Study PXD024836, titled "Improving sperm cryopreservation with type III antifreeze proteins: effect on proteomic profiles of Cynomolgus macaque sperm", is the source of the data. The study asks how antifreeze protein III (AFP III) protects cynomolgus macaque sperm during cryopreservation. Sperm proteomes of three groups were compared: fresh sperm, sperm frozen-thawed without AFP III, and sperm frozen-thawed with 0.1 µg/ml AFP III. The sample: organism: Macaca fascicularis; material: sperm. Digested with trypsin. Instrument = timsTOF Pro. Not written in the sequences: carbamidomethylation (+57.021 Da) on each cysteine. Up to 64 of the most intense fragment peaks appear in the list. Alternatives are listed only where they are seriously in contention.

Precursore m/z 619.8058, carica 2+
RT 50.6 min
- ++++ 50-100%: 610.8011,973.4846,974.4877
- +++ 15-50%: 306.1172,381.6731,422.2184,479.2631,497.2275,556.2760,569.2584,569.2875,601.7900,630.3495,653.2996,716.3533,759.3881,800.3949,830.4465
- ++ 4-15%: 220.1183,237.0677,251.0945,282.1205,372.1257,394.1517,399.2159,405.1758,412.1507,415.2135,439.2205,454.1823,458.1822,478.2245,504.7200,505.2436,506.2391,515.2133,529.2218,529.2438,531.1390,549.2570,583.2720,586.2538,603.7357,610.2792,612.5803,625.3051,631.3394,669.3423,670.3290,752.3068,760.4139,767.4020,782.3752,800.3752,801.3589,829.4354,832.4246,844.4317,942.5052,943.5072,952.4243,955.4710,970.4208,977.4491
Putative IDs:
- QHGSLFFSTSK | near certain, 99%
PTMs: none
Backbone bonds with an ion: 5 of 10
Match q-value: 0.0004
Specificity: one end was not made by the enzyme
Order not fixed by the main ion series: Q1-H2, G3-S4, S8-K11
Peak labels:
  422.22 y4
  569.29 y5
  716.35 y6
  829.44 y7
  973.48 y9
  670.33 b6
  955.47 y9-H2O
  306.12 b3-NH3
  505.24 b5-H2O
  653.30 b6-NH3
  800.38 b7-NH3
  610.80 prec-H2O++
  974.49 y9 iso1